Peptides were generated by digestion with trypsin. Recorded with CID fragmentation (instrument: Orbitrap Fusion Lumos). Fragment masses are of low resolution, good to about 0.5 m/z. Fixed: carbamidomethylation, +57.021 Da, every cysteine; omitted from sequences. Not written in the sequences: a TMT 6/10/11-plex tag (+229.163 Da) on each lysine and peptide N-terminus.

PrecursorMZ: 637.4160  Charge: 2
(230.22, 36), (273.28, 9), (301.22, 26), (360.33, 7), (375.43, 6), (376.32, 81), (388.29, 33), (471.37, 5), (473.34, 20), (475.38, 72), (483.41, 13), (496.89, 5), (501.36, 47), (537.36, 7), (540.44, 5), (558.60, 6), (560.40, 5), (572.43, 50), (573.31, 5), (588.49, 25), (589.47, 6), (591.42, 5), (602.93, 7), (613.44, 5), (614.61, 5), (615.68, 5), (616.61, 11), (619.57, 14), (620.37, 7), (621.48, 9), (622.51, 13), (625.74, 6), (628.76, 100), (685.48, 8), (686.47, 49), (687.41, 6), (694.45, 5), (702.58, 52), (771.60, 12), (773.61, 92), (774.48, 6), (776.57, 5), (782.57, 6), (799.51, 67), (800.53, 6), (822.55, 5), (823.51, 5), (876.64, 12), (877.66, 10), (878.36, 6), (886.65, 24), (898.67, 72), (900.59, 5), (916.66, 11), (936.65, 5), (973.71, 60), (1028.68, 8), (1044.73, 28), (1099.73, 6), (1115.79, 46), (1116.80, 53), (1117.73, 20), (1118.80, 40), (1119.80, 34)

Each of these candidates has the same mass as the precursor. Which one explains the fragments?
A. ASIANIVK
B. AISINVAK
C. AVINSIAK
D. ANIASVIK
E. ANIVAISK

(A)
Ion matches (b and y): 14 for A, 7 for B, 5 for C, 6 for D and 4 for E.

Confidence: 99%
Assigned peaks:
y1	376.32
y2	475.38
y3	588.49
y4	702.58
y5	773.61
y6	886.65
y7	973.71
b1	301.22
b2	388.29
b3	501.36
b4	572.43
b5	686.47
b6	799.51
b7	898.67
y4-NH3	685.48
b3-H2O	483.41
b6-NH3	782.57
a1	273.28
a2	360.33
a3	473.34
a6	771.60
parent-H2O^2	628.76
b4 13C	573.31
y3 13C	589.47
b5 13C	687.41
y5 13C	774.48
b6 13C	800.53